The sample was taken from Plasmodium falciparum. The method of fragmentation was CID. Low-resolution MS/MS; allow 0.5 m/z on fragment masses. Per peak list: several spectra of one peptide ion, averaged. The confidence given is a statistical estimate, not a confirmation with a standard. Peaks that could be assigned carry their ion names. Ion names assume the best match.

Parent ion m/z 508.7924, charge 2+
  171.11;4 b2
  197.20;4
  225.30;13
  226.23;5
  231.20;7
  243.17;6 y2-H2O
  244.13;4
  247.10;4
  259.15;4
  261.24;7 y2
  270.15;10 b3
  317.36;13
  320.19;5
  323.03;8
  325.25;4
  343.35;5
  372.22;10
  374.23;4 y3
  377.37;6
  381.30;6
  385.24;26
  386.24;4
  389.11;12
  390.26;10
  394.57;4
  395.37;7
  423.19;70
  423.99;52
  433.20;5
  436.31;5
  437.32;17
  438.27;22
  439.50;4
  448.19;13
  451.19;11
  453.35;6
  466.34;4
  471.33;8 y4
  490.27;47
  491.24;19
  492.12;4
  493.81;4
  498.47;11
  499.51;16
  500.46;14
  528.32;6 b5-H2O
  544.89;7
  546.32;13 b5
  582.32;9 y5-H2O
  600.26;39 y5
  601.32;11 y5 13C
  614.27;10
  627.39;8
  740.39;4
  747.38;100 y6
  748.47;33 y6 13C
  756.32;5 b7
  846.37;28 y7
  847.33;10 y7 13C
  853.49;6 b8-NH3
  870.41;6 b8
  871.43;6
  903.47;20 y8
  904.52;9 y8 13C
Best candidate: IGVFEPLNK
Probability correct: 99%
PTMs: none
Share of listed intensity explained: 39%
Order not shown by the fragments: none